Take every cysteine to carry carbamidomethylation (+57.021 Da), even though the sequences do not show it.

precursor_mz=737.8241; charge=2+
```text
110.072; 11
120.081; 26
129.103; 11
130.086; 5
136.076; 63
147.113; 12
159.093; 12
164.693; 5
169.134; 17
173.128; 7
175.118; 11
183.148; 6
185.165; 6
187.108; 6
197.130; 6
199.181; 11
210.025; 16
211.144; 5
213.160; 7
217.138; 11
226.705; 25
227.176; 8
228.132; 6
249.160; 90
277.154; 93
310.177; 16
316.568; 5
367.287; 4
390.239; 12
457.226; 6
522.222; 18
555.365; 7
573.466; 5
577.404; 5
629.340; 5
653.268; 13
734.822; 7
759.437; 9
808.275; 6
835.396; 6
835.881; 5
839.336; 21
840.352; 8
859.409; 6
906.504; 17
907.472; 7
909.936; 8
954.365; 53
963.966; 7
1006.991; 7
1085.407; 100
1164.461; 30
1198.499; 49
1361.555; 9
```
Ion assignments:
y8 1085.407
b2 277.154
a2 249.160
immonium Y 136.076
y7 954.365
y9 1198.499
y6 839.336
y4 522.222
y5 653.268
y1 147.113
immonium W 159.093
b3 390.239
y1-H2O 129.103
y10 1361.555
y1-NH3 130.086
Peptide: LYIMDWMDEMK (99%)
Calculated monoisotopic mass: 1473.6342 Da | Precursor mass error: -0.4 ppm | Matched intensity: 61% | Source protein: Spectrin beta chain, non-erythrocytic 1 (SPTBN1, Q01082) | Precursor neutral mass: 1473.634 Da | Cleavage: one end was not made by the enzyme | Order not fixed by the main ion series: D8-M10

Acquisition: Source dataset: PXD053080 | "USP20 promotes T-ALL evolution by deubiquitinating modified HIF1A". Sample: Homo sapiens. Experimental condition: material: cell lysate immunoprecipitate; genotype: USP20-Flag overexpression; treatment: anti-Flag (USP20-Flag) pull-down. Enzyme: trypsin. Spectrometer: Orbitrap Exploris 480. Multiply charged fragments may be listed at their singly charged m/z, since the data were charge-deconvoluted.